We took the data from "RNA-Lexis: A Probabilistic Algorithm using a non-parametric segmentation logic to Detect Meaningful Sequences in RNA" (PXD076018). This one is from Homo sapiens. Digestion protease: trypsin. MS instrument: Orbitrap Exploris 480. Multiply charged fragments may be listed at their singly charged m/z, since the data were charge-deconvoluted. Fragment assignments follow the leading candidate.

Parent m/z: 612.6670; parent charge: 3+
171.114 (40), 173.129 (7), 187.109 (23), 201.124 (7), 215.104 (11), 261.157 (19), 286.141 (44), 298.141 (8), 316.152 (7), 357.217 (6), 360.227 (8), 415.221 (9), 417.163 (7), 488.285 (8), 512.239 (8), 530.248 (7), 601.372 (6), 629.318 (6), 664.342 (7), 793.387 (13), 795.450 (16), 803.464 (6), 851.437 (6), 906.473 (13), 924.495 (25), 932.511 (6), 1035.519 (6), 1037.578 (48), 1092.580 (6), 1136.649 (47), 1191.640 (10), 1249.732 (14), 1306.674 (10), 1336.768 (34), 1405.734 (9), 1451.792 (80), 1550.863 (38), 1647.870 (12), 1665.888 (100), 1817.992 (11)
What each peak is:
171.114 → b2
173.129 → SL-CO internal
187.109 → DV-CO internal
201.124 → SL internal
215.104 → DV internal
261.157 → y2
286.141 → b3
298.141 → DSL-H2O internal
316.152 → DSL internal
360.227 → y3
415.221 → VDSL internal
417.163 → DVDS internal
488.285 → y4
601.372 → y5
795.450 → y6
924.495 → y7
1037.578 → y8
1136.649 → y9
1249.732 → y10
1336.768 → y11
1451.792 → y12
1550.863 → y13
1647.870 → y14-H2O
1665.888 → y14
Best match: GLDVDSLVIEH[+57.0215]IQVNK - 0.90
PTMs: carbamidomethylation on H11; Matched intensity: 83%; Bonds covered: 13 of 15; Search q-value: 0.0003; Protein match: Large ribosomal subunit protein uL22 (RPL17, P18621); Location: 106-121; Organism: Homo sapiens; Order taken from the database: G1-L2, N15-K16